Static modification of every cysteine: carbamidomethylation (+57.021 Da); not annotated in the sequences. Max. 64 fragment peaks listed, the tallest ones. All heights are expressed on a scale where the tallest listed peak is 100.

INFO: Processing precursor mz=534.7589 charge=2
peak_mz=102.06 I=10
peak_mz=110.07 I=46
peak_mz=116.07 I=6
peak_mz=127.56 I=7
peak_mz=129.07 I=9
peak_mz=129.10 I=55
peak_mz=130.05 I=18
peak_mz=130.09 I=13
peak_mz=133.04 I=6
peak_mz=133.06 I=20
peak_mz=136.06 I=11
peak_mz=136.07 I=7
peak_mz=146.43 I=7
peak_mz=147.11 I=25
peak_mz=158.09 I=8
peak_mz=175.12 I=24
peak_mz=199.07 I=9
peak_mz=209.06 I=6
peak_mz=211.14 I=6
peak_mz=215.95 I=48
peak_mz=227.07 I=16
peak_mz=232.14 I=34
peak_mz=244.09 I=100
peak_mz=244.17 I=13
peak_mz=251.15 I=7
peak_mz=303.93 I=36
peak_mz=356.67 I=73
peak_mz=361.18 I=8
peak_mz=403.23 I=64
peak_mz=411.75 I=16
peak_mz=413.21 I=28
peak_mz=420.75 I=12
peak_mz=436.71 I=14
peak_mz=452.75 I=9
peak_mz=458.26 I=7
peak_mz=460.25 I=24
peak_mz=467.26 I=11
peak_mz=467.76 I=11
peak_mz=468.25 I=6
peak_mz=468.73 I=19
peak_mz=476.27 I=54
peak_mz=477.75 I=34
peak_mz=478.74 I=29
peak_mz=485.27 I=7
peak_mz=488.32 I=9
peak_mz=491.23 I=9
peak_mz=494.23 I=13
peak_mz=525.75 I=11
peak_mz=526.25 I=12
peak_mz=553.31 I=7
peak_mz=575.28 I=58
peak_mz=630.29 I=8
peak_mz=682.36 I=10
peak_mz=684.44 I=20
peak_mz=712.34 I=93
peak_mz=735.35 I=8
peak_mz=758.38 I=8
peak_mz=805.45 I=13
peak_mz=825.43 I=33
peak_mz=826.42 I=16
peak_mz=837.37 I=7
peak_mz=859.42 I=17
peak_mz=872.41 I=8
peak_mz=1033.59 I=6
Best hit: DQIHDVEGR
Chance of being right: 0.99
Elemental formula: C43H69N15O17
Theoretical neutral mass: 1067.4996 Da
Cleavages seen: 7 of 8
Protein's organism: Mus musculus
Residues whose order the peaks leave open: D1-Q2
Fragment assignments: b2 at 244.09 | y6 at 712.34 | y6++ at 356.67 | y5 at 575.28 | H immonium at 110.07 | y2 at 232.14 | y7 at 825.43 | y7++ at 413.21 | y4 at 460.25 | y1 at 175.12 | y8-NH3++ at 468.73 | b2-NH3 at 227.07 | b4 at 494.23 | p-H2O++ 13C at 526.25 | p-H2O++ at 525.75 | E immonium at 102.06 | y1-NH3 at 158.09 | y3 at 361.18 | b7 at 837.37 | int. IH at 251.15

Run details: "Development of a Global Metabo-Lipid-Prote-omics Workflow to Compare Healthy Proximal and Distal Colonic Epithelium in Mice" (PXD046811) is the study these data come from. Sample: Mus musculus. Sample conditions: genotype: wild type; health: healthy. Proteins were cut into peptides with trypsin. Recorded with HCD fragmentation (instrument: Q Exactive HF-X).